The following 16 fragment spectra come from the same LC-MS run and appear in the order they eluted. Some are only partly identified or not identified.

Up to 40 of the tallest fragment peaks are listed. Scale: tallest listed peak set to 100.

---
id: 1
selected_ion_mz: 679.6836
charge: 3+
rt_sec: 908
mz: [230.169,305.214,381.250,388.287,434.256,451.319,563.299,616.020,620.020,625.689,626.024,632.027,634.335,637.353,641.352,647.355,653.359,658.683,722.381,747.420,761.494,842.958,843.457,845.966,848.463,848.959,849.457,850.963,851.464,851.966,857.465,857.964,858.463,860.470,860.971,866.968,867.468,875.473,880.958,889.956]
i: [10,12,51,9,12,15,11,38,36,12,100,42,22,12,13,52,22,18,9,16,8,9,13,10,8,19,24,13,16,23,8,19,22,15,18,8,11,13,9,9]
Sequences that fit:
1. [+304.2071]-EEALQM[+15.9949]SS[+79.9663]PGRK[+304.2071] (0.75)
2. [+304.2071]-EEALQM[+15.9949]S[+79.9663]SPGRK[+304.2071] (0.25)
Assignments for the leading candidate: {"y1+": 451.319, "y4+": 761.494, "y4++": 381.250, "b1+": 434.256, "b2+": 563.299, "b3+": 634.335, "b4+": 747.420, "b5+": 875.473, "y9-H3PO4++": 653.359, "b5-H2O+": 857.465, "cleaved tag": 305.214}

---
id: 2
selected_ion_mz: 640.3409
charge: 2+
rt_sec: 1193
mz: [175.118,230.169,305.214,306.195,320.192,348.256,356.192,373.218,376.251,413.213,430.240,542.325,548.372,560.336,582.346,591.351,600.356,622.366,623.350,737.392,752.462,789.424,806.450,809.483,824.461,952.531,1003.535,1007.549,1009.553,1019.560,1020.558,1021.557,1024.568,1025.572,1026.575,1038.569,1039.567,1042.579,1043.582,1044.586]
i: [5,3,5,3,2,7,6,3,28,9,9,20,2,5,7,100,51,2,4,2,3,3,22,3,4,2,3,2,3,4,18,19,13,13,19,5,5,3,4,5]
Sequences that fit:
1. [+304.2071]-APS[+79.9663]PLGPTR (0.99)
Elemental formula: C47[13C]7H92N13[15N]2O18P | Monoisotopic mass: 1278.6658 Da
Assignments: {"y1+": 175.118, "y3+": 373.218, "y4+": 430.240, "b1+": 376.251, "y3-NH3+": 356.192, "y4-NH3+": 413.213, "y6-H2O+": 622.366, "y6-NH3+": 623.350, "y8-H3PO4+": 806.450, "b3-H3PO4+": 542.325, "b5-H3PO4+": 752.462, "b6-H3PO4+": 809.483, "a1+": 348.256, "parent-H3PO4++": 591.351, "cleaved tag": 305.214}

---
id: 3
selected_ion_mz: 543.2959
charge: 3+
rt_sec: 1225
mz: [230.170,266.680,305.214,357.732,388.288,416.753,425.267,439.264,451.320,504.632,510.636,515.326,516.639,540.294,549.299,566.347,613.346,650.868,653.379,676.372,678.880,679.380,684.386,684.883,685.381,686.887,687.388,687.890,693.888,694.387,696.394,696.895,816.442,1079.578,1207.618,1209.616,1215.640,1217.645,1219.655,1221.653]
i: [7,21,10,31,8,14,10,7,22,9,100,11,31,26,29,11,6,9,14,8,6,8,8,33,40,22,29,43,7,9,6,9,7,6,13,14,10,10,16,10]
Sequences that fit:
1. [+304.2071]-ARLS[+79.9663]YSDK[+304.2071] (0.99)
Elemental formula: C56[13C]14H117N14[15N]4O23P | Monoisotopic mass: 1626.8628 Da
Assignments: {"y1+": 451.320, "y2+": 566.347, "y3+": 653.379, "y4+": 816.442, "b2++": 266.680, "b2-NH3+": 515.326, "b4-H3PO4++": 357.732, "b5-H3PO4++": 439.264, "b7-H3PO4+": 1079.578, "b7-H3PO4++": 540.294, "parent-H3PO4+++": 510.636, "cleaved tag": 305.214}

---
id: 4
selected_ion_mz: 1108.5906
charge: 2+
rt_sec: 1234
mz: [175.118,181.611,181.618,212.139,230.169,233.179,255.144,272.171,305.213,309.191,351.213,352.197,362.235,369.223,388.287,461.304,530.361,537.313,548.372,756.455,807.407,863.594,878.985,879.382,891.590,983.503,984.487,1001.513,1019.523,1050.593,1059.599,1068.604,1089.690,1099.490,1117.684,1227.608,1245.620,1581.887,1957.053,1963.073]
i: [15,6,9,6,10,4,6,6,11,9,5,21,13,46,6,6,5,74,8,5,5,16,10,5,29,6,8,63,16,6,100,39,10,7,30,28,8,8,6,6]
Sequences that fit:
1. [+304.2071]-GPK[+304.2071]PEPPGSGS[+79.9663]PAPPR (0.90)
2. [+304.2071]-GPK[+304.2071]PEPPGS[+79.9663]GSPAPPR (0.05)
Elemental formula: C83[13C]14H157N22[15N]4O30P | Monoisotopic mass: 2215.1648 Da
Assignments for the leading candidate: {"y1+": 175.118, "y2+": 272.171, "y3+": 369.223, "y5+": 537.313, "y11+": 1099.490, "b1+": 362.235, "b3+": 891.590, "b5+": 1117.684, "y2-NH3+": 255.144, "y3-H2O+": 351.213, "y3-NH3+": 352.197, "y9-H3PO4+": 807.407, "y11-H3PO4+": 1001.513, "y13-H3PO4+": 1227.608, "y15-H3PO4++": 878.985, "b11-H3PO4+": 1581.887, "a3+": 863.594, "a5+": 1089.690, "parent-H3PO4++": 1059.599, "PK[+304.2071] internal": 530.361, "PK[+304.2071]PE internal": 756.455, "cleaved tag": 305.213}

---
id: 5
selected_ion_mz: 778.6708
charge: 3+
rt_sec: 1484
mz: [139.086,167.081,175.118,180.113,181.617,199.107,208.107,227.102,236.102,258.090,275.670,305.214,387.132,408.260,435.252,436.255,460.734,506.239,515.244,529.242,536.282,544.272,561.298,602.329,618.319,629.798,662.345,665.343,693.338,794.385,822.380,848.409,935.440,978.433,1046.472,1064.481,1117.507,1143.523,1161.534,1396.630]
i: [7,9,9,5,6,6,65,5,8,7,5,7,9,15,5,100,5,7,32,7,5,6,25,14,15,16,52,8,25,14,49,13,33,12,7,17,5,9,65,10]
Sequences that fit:
1. [+304.2071]-MPC[+57.0215]ESS[+79.9663]PPESADTPTSTR (0.90)
2. [+304.2071]-MPC[+57.0215]ES[+79.9663]SPPESADTPTSTR (0.10)
Elemental formula: C85[13C]7H150N23[15N]2O39PS2 | Monoisotopic mass: 2332.9877 Da
Assignments for the leading candidate: {"y1+": 175.118, "y5+": 561.298, "y6+": 662.345, "y8+": 848.409, "y9+": 935.440, "y10+": 1064.481, "y11+": 1161.534, "y12++": 629.798, "b1+": 436.255, "b3+": 693.338, "b4+": 822.380, "y5-NH3+": 544.272, "y10-H2O+": 1046.472, "y11-H2O+": 1143.523, "b6-H3PO4+": 978.433, "a1+": 408.260, "a3+": 665.343, "a4+": 794.385, "TP internal": 199.107, "PE internal": 227.102, "PC[+57.0215] internal": 258.090, "PC[+57.0215]E internal": 387.132, "cleaved tag": 305.214}

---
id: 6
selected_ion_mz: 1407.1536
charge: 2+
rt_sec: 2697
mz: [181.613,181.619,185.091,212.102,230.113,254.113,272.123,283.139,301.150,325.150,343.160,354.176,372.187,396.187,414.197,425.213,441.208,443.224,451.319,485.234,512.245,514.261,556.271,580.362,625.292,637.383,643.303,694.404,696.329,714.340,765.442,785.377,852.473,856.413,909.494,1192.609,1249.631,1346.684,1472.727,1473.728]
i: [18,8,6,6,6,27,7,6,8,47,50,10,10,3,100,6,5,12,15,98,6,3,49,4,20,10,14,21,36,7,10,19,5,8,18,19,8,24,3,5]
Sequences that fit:
1. [+42.0106]-AASAAAASAAAASAASGS[+79.9663]PGPGEGSAGGEK[+304.2071] (0.80)
2. [+42.0106]-AASAAAASAAAASAAS[+79.9663]GSPGPGEGSAGGEK[+304.2071] (0.10)
3. [+42.0106]-AASAAAASAAAAS[+79.9663]AASGSPGPGEGSAGGEK[+304.2071] (0.05)
Assignments for the leading candidate: {"y1+": 451.319, "y2+": 580.362, "y3+": 637.383, "y4+": 694.404, "y5+": 765.442, "y6+": 852.473, "y7+": 909.494, "y10+": 1192.609, "y11+": 1249.631, "y12+": 1346.684, "b2+": 185.091, "b3+": 272.123, "b4+": 343.160, "b5+": 414.197, "b6+": 485.234, "b7+": 556.271, "b8+": 643.303, "b9+": 714.340, "b10+": 785.377, "b11+": 856.413, "y14-H3PO4+": 1472.727, "b3-H2O+": 254.113, "b4-H2O+": 325.150, "b5-H2O+": 396.187, "b8-H2O+": 625.292, "b9-H2O+": 696.329, "GPG internal": 212.102, "ASA internal": 230.113, "ASAA internal": 301.150, "y14-H3PO4+ iso1": 1473.728}

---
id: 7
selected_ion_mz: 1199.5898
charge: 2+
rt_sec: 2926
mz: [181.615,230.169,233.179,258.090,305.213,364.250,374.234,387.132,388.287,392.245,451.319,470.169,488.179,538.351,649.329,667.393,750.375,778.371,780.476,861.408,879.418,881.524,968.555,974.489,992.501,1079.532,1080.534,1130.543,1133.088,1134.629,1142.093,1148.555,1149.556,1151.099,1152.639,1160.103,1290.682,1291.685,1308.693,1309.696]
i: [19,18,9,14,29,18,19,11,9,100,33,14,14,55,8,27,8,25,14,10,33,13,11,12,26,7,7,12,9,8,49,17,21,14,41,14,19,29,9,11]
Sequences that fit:
1. [+304.2071]-SPC[+57.0215]ETISS[+79.9663]PSSTLESK[+304.2071] (0.98)
Elemental formula: C85[13C]14H167N20[15N]4O39PS | Monoisotopic mass: 2397.1632 Da
Assignments: {"y1+": 451.319, "y2+": 538.351, "y3+": 667.393, "y4+": 780.476, "y5+": 881.524, "y6+": 968.555, "y8+": 1152.639, "b1+": 392.245, "b3+": 649.329, "b4+": 778.371, "b5+": 879.418, "b6+": 992.501, "b7+": 1079.532, "y8-H2O+": 1134.629, "y10-H3PO4+": 1308.693, "b5-H2O+": 861.408, "b6-H2O+": 974.489, "b8-H3PO4+": 1148.555, "a1+": 364.250, "a4+": 750.375, "PC[+57.0215] internal": 258.090, "PC[+57.0215]E internal": 387.132, "PC[+57.0215]ET internal": 488.179, "cleaved tag": 305.213, "b7+ iso1": 1080.534, "b8-H3PO4+ iso1": 1149.556, "y10-H3PO4+ iso1": 1309.696}

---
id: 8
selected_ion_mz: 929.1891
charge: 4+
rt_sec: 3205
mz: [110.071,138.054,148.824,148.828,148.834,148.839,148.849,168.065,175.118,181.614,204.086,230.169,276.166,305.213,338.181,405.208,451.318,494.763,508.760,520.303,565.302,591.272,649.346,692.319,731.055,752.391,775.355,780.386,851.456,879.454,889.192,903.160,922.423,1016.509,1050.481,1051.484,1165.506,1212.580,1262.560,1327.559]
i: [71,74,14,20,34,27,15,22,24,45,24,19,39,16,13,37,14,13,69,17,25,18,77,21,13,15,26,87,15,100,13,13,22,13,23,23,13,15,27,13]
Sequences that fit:
1. [+304.2071]-SQEMVHLVNK[+304.2071]ESSET[+79.9663]PDQFM[+15.9949]TADETR (0.50)
2. [+304.2071]-SQEMVHLVNK[+304.2071]ES[+79.9663]SETPDQFM[+15.9949]TADETR (0.20)
3. [+304.2071]-SQEMVHLVNK[+304.2071]ESS[+79.9663]ETPDQFM[+15.9949]TADETR (0.20)
Assignments for the leading candidate: {"y1+": 175.118, "y2+": 276.166, "y3+": 405.208, "y5+": 591.272, "y6+": 692.319, "b2+": 520.303, "b3+": 649.346, "b4+": 780.386, "b5+": 879.454, "b6+": 1016.509, "b6++": 508.760, "b7++": 565.302, "y7-CH4SO+": 775.355, "y8-CH4SO+": 922.423, "y9-CH4SO+": 1050.481, "y10-CH4SO+": 1165.506, "y11-CH4SO+": 1262.560, "a4+": 752.391, "a5+": 851.456, "Imm-H": 110.071, "cleaved tag": 305.213, "y9-CH4SO+ iso1": 1051.484}

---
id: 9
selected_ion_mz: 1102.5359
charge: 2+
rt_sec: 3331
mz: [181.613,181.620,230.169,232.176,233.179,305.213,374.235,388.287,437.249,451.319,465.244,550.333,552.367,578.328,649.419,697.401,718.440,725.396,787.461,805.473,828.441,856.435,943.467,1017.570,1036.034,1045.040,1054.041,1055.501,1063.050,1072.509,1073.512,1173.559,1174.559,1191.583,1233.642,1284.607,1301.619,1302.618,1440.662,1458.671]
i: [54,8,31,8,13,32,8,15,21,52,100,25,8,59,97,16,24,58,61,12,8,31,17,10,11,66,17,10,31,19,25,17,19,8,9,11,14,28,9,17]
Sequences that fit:
1. [+304.2071]-C[+57.0215]IFMSETQSS[+79.9663]PTK[+304.2071] (0.98)
Elemental formula: C79[13C]14H153N18[15N]4O32PS2 | Monoisotopic mass: 2203.0551 Da
Assignments: {"y1+": 451.319, "y2+": 552.367, "y3+": 649.419, "b1+": 465.244, "b2+": 578.328, "b3+": 725.396, "b4+": 856.435, "b5+": 943.467, "b6+": 1072.509, "b7+": 1173.559, "b8+": 1301.619, "y4-H3PO4+": 718.440, "y5-H3PO4+": 805.473, "a1+": 437.249, "a2+": 550.333, "a3+": 697.401, "a4+": 828.441, "cleaved tag": 305.213, "b6+ iso1": 1073.512, "b7+ iso1": 1174.559}

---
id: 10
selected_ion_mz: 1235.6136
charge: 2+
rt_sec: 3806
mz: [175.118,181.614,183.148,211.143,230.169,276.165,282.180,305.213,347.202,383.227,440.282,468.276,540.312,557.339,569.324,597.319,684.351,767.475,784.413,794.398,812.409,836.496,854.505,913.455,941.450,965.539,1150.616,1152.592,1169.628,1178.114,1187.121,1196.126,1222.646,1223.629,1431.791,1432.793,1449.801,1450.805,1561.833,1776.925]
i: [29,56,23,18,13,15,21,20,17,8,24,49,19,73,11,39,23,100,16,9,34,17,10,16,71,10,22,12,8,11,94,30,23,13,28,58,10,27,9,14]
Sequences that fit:
1. [+304.2071]-YESQEPLAGQES[+79.9663]PLPLATR (0.99)
Elemental formula: C99[13C]7H170N25[15N]2O38P | Monoisotopic mass: 2469.2113 Da
Assignments: {"y1+": 175.118, "y2+": 276.165, "y3+": 347.202, "y5+": 557.339, "y7+": 767.475, "b1+": 468.276, "b2+": 597.319, "b3+": 684.351, "b4+": 812.409, "b5+": 941.450, "y5-NH3+": 540.312, "y8-H3PO4+": 836.496, "y9-H3PO4+": 965.539, "y11-H3PO4+": 1150.616, "y14-H3PO4+": 1431.791, "b4-H2O+": 794.398, "a1+": 440.282, "a2+": 569.324, "a4+": 784.413, "a5+": 913.455, "PL-CO internal": 183.148, "PL internal": 211.143, "PLA internal": 282.180, "PLAT internal": 383.227, "cleaved tag": 305.213}

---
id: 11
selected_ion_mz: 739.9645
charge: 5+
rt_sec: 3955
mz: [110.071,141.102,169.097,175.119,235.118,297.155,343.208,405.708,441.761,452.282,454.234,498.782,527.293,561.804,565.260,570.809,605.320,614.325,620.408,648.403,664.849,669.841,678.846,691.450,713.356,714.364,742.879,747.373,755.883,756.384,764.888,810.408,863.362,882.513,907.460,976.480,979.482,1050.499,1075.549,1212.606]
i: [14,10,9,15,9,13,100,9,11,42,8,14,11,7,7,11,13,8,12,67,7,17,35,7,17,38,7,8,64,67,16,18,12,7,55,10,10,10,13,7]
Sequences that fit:
1. [+304.2071]-FPVPHNGSSEATLPAQM[+15.9949]STLHVS[+79.9663]PPPSADPAR (0.99)
Elemental formula: C152[13C]7H249N42[15N]2O53PS | Monoisotopic mass: 3694.7776 Da
Assignments: {"y1+": 175.119, "y3+": 343.208, "y7+": 713.356, "y8+": 810.408, "y8++": 405.708, "y9+": 907.460, "y9++": 454.234, "b1+": 452.282, "b3+": 648.403, "b5+": 882.513, "b5++": 441.761, "b6++": 498.782, "b7++": 527.293, "b8++": 570.809, "b9++": 614.325, "b10++": 678.846, "b11++": 714.364, "b12++": 764.888, "y10-H3PO4+": 976.480, "y11-H3PO4+": 1075.549, "y12-H3PO4+": 1212.606, "b8-H2O++": 561.804, "b9-H2O++": 605.320, "b10-H2O++": 669.841, "b12-H2O++": 755.883, "a3+": 620.408, "PA-CO internal": 141.102, "PA internal": 169.097, "PH internal": 235.118, "PAQ internal": 297.155, "PPPSAD internal": 565.260, "Imm-H": 110.071, "b12-H2O++ iso1": 756.384}

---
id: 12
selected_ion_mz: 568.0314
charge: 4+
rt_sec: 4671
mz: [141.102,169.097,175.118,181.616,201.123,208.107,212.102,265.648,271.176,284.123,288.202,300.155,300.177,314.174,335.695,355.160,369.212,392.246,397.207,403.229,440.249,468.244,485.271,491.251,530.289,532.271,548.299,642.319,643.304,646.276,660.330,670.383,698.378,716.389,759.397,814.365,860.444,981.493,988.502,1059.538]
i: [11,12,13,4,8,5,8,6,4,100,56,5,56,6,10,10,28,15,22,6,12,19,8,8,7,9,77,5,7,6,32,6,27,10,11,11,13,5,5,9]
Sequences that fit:
1. [+304.2071]-SSS[+79.9663]PAPADIAQTVQEDLR (0.60)
2. [+304.2071]-SS[+79.9663]SPAPADIAQTVQEDLR (0.35)
Assignments for the leading candidate: {"y1+": 175.118, "y2+": 288.202, "y3+": 403.229, "y4+": 532.271, "y5+": 660.330, "y6+": 759.397, "y7+": 860.444, "y8+": 988.502, "y9+": 1059.538, "b1+": 392.246, "b3+": 646.276, "b5+": 814.365, "y2-NH3+": 271.176, "y5-H2O+": 642.319, "y5-NH3+": 643.304, "b3-H3PO4+": 548.299, "b5-H3PO4+": 716.389, "PA-CO internal": 141.102, "PA internal": 169.097, "TV internal": 201.123, "PAD internal": 284.123, "ADI internal": 300.155, "APAD internal": 355.160, "PADI internal": 397.207, "PADIA internal": 468.244}

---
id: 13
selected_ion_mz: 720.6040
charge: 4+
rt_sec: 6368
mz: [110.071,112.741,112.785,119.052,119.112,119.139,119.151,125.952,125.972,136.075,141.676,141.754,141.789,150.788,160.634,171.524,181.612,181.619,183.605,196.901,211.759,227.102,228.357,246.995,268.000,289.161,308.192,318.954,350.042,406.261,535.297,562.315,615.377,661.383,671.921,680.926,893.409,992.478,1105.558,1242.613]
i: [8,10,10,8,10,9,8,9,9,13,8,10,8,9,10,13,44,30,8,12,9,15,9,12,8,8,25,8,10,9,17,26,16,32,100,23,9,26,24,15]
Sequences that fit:
1. [+304.2071]-TSS[+79.9663]VPEYVYNLHLVENDFVGGR (0.35)
2. [+304.2071]-TS[+79.9663]SVPEYVYNLHLVENDFVGGR (0.30)
3. [+304.2071]-TSSVPEY[+79.9663]VYNLHLVENDFVGGR (0.15)
4. [+304.2071]-TSSVPEYVY[+79.9663]NLHLVENDFVGGR (0.10)
Assignments for the leading candidate: {"y3+": 289.161, "y5+": 535.297, "y8+": 893.409, "y9+": 992.478, "y10+": 1105.558, "y11+": 1242.613, "b1+": 406.261, "b3-H3PO4+": 562.315, "b4-H3PO4+": 661.383, "Imm-H": 110.071, "Imm-Y": 136.075}

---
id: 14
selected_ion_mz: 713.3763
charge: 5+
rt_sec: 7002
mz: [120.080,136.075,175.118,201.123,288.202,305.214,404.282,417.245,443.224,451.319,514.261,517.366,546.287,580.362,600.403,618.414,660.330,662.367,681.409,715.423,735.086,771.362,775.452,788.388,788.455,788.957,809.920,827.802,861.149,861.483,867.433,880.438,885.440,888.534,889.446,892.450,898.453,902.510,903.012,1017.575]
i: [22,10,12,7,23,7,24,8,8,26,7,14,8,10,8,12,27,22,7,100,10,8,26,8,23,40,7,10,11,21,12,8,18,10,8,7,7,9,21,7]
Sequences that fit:
1. [+304.2071]-VLTLSERPLDFLDLERPPTT[+79.9663]PQNEEIR (0.70)
2. [+304.2071]-VLTLSERPLDFLDLERPPT[+79.9663]TPQNEEIR (0.15)
Assignments for the leading candidate: {"y1+": 175.118, "y2+": 288.202, "y3+": 417.245, "y4+": 546.287, "y5+": 660.330, "y6+": 788.388, "y7+": 885.440, "y7++": 443.224, "b1+": 404.282, "b2+": 517.366, "b3+": 618.414, "b11++": 788.455, "b13++": 902.510, "y6-NH3+": 771.362, "y7-H2O+": 867.433, "b3-H2O+": 600.403, "DLER internal": 514.261, "Imm-F": 120.080, "cleaved tag": 305.214, "b11++ iso1": 788.957}

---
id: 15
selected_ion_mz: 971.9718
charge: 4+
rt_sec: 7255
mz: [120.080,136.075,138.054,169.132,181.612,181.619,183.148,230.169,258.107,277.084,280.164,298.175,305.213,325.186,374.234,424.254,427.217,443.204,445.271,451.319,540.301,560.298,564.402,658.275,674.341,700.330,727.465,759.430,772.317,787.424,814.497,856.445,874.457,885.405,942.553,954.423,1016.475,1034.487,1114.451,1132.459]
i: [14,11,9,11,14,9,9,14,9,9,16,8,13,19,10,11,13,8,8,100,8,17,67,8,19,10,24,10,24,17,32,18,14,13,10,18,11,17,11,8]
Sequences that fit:
1. [+304.2071]-S[+79.9663]ADNLSC[+57.0215]PSPLNVMEPVTELM[+15.9949]QEQSYLK[+304.2071] (0.50)
2. [+304.2071]-S[+79.9663]ADNLSC[+57.0215]PSPLNVM[+15.9949]EPVTELMQEQSYLK[+304.2071] (0.40)
Assignments for the leading candidate: {"y1+": 451.319, "y2+": 564.402, "y3+": 727.465, "y4+": 814.497, "y5+": 942.553, "b3+": 658.275, "b4+": 772.317, "b5+": 885.405, "b7+": 1132.459, "b2-H3PO4+": 445.271, "b3-H3PO4+": 560.298, "b4-H3PO4+": 674.341, "b5-H3PO4+": 787.424, "b6-H3PO4+": 874.457, "b6-H2O+": 954.423, "b7-H3PO4+": 1034.487, "b7-H2O+": 1114.451, "QE internal": 258.107, "SPL-H2O internal": 280.164, "SPL internal": 298.175, "PLN internal": 325.186, "PLNV internal": 424.254, "EPVT internal": 427.217, "PVTEL internal": 540.301, "Imm-Y": 136.075, "cleaved tag": 305.213}

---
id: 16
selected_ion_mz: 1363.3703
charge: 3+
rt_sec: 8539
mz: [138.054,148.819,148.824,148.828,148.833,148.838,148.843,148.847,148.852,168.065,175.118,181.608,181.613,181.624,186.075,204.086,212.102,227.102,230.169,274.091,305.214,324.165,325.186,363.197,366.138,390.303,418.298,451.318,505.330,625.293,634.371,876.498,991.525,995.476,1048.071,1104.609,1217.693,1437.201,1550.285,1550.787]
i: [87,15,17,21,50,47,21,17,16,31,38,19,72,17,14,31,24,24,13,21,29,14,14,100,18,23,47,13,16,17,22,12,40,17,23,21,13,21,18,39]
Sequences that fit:
1. [+304.2071]-LSELEDLLPSRPEVPNIIGETEEVELQEFDSTR (0.90)
Elemental formula: C172[13C]7H288N42[15N]2O64 | Monoisotopic mass: 4087.0810 Da
Assignments: {"y1+": 175.118, "y3+": 363.197, "y5+": 625.293, "y8+": 995.476, "b1+": 418.298, "b2+": 505.330, "b3+": 634.371, "b5+": 876.498, "b6+": 991.525, "b7+": 1104.609, "b8+": 1217.693, "a1+": 390.303, "PNI internal": 325.186, "cleaved tag": 305.214}

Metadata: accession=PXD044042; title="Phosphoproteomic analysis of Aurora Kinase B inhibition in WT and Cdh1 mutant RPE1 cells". The sample is from Homo sapiens. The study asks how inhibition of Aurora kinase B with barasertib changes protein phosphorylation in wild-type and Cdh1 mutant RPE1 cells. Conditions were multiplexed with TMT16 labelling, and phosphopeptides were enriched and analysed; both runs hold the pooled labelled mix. Experimental condition: strain: RPE1; material: cells; tmt mix: wild type and Cdh1 mutant, barasertib and untreated. Protease for the digest: trypsin. Spectra were acquired by HCD fragmentation; the instrument was Orbitrap Eclipse.